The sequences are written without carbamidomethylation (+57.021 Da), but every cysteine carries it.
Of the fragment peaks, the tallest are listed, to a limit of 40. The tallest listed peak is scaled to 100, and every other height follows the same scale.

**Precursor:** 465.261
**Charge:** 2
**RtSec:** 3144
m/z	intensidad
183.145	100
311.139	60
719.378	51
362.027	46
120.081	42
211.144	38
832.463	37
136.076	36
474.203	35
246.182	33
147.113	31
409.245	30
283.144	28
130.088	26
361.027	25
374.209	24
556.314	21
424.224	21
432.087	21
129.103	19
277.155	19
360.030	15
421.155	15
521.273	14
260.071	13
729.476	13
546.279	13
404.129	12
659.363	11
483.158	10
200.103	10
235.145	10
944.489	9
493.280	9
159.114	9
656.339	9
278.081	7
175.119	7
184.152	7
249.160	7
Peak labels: [(147.113, "y1"), (246.182, "y2"), (409.245, "y3"), (556.314, "y4"), (719.378, "y5"), (832.463, "y6"), (211.144, "b2"), (374.209, "b3"), (521.273, "b4"), (129.103, "y1-H2O"), (130.088, "y1-NH3"), (493.280, "a4"), (249.160, "int LY-CO"), (277.155, "int LY"), (283.144, "int YF-CO"), (311.139, "int YF"), (424.224, "int LYF"), (474.203, "int YFY"), (120.081, "imm F"), (136.076, "imm Y")]
Proposed peptide: PLYFYVK
Confidence: 0.99
PTMs: none
Formula: C49H68N8O10
Bonds covered: 6 of 6
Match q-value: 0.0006
Source protein: Phosphate ABC transporter, phosphate-binding protein (BruAb1_2113, Q57AC5)
Residues: 284-290
Taxon: Brucella abortus
Precursor neutral mass: 928.507 Da

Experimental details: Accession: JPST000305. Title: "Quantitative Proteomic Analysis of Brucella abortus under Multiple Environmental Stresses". In terms of species, the sample is from Brucella abortus. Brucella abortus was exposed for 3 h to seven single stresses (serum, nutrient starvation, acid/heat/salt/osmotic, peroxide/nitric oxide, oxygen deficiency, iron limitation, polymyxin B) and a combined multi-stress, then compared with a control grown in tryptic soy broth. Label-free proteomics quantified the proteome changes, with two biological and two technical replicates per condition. Conditions of this sample: strain: 104-M; material: cells. Protease for the digest: trypsin. What were the spectra measured on? Q Exactive.